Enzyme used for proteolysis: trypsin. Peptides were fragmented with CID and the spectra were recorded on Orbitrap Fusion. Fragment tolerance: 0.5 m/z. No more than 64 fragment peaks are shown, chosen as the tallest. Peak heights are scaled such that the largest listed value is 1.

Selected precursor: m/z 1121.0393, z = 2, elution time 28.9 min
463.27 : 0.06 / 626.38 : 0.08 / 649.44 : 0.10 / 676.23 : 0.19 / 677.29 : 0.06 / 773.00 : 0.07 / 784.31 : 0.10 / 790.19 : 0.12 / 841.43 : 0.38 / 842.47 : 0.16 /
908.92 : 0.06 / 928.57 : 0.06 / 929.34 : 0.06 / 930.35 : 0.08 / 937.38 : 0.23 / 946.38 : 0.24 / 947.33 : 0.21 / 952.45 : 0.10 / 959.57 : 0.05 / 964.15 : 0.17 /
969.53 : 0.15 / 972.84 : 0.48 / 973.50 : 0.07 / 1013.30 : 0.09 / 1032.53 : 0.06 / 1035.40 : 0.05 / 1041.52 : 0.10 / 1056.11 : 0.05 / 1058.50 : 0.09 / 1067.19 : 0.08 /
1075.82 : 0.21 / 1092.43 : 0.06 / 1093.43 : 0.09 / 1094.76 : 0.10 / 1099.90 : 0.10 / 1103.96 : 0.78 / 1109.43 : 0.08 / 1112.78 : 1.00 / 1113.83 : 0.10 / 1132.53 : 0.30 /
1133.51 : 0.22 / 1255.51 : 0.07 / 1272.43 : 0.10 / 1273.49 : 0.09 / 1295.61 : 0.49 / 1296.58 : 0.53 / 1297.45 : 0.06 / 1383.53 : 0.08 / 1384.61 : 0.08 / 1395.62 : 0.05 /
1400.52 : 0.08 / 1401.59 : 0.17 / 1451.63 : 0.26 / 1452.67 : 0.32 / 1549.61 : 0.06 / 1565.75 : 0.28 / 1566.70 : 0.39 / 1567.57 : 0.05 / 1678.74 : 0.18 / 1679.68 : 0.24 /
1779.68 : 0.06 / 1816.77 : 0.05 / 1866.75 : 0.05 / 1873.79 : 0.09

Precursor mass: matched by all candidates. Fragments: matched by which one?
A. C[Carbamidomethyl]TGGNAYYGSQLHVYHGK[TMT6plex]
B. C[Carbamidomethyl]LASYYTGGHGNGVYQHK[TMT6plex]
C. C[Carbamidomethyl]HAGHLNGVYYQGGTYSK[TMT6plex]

C fits best.

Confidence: 99%
Annotated peaks:
463.27,y2
626.38,y3
784.31,y5
841.43,y6
969.53,y7
1132.53,y8
1295.61,y9
1451.63,y11
1565.75,y12
1678.74,y13
908.92,y14²⁺
937.38,y15²⁺
972.84,y16²⁺
1041.52,y17²⁺
676.23,b6
790.19,b7
946.38,b9
1109.43,b10
1272.43,b11
1400.52,b12
952.45,y7-NH3
1092.43,b10-NH3
1255.51,b11-NH3
1383.53,b12-NH3
677.29,b6+i
842.47,y6+i
1133.51,y8+i
1273.49,b11+i
1384.61,b12-NH3+i